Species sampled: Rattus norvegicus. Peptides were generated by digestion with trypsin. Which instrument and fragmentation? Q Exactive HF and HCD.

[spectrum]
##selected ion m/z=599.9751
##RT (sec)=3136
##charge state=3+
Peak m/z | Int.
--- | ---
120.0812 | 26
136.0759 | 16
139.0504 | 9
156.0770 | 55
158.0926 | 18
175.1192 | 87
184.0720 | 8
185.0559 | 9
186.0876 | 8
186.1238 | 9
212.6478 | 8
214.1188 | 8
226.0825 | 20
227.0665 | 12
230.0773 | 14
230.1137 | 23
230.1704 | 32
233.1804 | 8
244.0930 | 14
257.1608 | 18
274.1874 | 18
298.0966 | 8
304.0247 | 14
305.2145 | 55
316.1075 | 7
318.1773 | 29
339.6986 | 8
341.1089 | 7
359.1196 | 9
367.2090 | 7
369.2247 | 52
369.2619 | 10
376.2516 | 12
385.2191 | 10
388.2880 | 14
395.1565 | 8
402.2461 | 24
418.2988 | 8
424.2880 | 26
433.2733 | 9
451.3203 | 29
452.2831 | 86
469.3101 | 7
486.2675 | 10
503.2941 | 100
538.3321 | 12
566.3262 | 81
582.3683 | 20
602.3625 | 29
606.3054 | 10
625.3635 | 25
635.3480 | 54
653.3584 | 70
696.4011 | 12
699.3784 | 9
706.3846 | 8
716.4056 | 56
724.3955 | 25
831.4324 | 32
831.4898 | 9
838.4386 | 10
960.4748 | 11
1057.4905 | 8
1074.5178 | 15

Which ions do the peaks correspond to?
175.12 y1 +R, 274.19 y2 +V, 402.25 y3 +Q, 503.29 y4 +T, 602.36 y5 +V, 716.41 y6 +N, 831.43 y7 +D, 960.47 y8 +E, 1074.52 y9 +N, 452.28 b1 +[TMTpro]-F, 566.33 b2 +N, 653.36 b3 +S, 724.40 b4 +A, 838.44 b5 +N, 158.09 y1-NH3, 257.16 y2-NH3, 385.22 y3-NH3, 486.27 y4-NH3, 699.38 y6-NH3, 1057.49 y9-NH3, 635.35 b3-H2O, 706.38 b4-H2O, 424.29 a1, 538.33 a2, 625.36 a3, 696.40 a4, 186.09 int. AN, 186.12 int. NV-CO, 214.12 int. NV, 226.08 int. NE-H2O, 230.08 int. DN, 230.11 int. TQ, 244.09 int. NE, 341.11 int. NED-H2O, 359.12 int. NED, 120.08 Imm-F, 305.21 intact tag

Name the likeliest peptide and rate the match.
1. [TMTpro]-FNSANEDNVTQVR (prob. 0.99)

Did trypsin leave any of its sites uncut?
No missed cleavages.